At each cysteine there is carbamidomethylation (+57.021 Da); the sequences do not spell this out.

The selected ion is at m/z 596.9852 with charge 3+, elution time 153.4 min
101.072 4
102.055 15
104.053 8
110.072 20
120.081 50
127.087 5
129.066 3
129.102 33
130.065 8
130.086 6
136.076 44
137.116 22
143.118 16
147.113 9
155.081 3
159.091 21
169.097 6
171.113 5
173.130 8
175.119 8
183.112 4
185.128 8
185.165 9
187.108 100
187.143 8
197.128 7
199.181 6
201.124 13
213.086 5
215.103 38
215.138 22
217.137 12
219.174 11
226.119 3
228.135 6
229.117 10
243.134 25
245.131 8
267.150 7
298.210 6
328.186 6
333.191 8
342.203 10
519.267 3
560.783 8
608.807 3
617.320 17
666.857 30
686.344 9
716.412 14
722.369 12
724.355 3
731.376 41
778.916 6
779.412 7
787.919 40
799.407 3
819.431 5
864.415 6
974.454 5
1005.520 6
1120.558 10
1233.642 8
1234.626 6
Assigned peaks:
- 147.113: y1 +K
- 333.191: y2 +W
- 519.267: y3 +W
- 1005.520: y7
- 1120.558: y8 +D
- 560.783: y8++
- 1233.642: y9 +L
- 617.320: y9++
- 666.857: y10++ +V
- 731.376: y11++ +E
- 787.919: y12++ +L
- 215.103: b2 +DV
- 328.186: b3 +L
- 129.102: y1-H2O
- 130.086: y1-NH3
- 608.807: y9-NH3++
- 722.369: y11-H2O++
- 778.916: y12-H2O++
- 779.412: y12-NH3++
- 187.108: a2
- 201.124: internal EV-CO
- 215.138: internal LE-CO
- 229.117: internal EV
- 243.134: internal LE
- 342.203: internal VLE
- 102.055: immonium E
- 159.091: immonium W
Candidate sequences:
#1 DVLEVLDDSRKWWK - 99%
Modifications: none
Chemical formula: C82H125N21O24
Calculated monoisotopic mass: 1787.9206 Da
Error: +7.3 ppm
Protein match: Epidermal growth factor receptor kinase substrate 8-like protein 1 (EPS8L1, Q8TE68)
Neutral mass: 1787.934 Da
Residues the ladder does not order: D1-V2, D8-K11

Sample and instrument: Sample origin: Homo sapiens. Sample details: material: prostate tissue, FFPE radical prostatectomy; extract: whole cell protein extract, FASP digest; method: super-SILAC spike-in, SAX fractionation, Q Exactive. The protease used was trypsin. MS2 fragmentation method: HCD.